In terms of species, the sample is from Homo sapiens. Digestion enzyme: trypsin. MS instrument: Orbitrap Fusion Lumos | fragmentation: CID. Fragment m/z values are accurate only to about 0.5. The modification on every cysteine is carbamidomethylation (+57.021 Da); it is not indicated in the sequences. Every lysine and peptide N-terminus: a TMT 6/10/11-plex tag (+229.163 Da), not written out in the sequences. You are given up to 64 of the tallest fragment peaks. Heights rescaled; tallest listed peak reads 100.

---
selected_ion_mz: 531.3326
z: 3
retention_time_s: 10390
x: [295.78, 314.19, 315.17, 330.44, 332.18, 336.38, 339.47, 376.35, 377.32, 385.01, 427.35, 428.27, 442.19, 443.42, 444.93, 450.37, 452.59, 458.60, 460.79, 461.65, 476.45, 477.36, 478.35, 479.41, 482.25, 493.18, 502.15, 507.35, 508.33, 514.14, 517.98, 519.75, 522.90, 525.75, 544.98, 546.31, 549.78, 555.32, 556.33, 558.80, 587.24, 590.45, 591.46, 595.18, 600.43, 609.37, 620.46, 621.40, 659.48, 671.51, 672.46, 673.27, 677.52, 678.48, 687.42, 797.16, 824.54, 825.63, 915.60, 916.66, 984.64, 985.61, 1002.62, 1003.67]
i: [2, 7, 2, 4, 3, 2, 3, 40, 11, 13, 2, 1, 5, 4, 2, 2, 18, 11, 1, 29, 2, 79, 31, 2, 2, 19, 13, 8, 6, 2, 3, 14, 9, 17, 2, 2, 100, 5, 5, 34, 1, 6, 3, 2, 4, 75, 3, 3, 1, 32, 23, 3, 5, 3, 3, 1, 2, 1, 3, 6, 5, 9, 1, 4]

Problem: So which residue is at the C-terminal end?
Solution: That is lysine (K).

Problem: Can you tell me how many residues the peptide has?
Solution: The peptide has 10 residues.

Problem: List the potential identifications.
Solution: ITNIPFSITK (99%)

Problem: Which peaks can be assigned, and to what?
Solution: [(477.36, "y2+"), (376.35, "y1+"), (558.80, "b8++"), (671.51, "b4+"), (478.35, "y2+ isotope"), (461.65, "y6++"), (525.75, "prec-H2O+++"), (385.01, "b5++"), (502.15, "b7++"), (377.32, "y1+ isotope"), (458.60, "b6++"), (985.61, "b7-NH3+"), (590.45, "y3+"), (984.64, "b7-H2O+"), (677.52, "y4+"), (517.98, "y7++"), (591.46, "y3+ isotope"), (915.60, "b6+"), (824.54, "y5+"), (1002.62, "b7+")]

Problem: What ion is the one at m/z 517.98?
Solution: The peak at m/z 517.98 comes from y7++, that is, the last 7 residues (IPFSITK), charge 2+.